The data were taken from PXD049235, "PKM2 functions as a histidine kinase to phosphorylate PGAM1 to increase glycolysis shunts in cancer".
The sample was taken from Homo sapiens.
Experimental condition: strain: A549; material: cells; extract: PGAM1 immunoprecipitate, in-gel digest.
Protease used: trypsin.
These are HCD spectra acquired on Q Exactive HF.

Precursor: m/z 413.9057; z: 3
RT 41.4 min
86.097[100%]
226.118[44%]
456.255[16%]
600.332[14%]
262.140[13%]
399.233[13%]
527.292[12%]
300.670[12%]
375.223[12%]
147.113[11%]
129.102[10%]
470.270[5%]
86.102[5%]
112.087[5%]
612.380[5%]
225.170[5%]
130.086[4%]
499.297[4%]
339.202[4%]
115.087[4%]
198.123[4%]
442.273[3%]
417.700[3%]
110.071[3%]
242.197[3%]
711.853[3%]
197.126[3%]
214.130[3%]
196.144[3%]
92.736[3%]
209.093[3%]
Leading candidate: [Carbamidomethyl]-RIEAIPQIDK - 80%
Precursor neutral mass: 1238.695 Da
Assigned peaks: 86.097: imm(L/I), 112.087: imm(R-NH3), 129.102: y1-H2O+, 130.086: y1-NH3+, 147.113: y1+, 198.123: PQ-CO internal, 214.130: b1+, 226.118: PQ internal, 262.140: y2+, 300.670: y5++, 339.202: IPQ internal, 375.223: y3+, 456.255: b3+, 499.297: a4+, 527.292: b4+, 600.332: y5+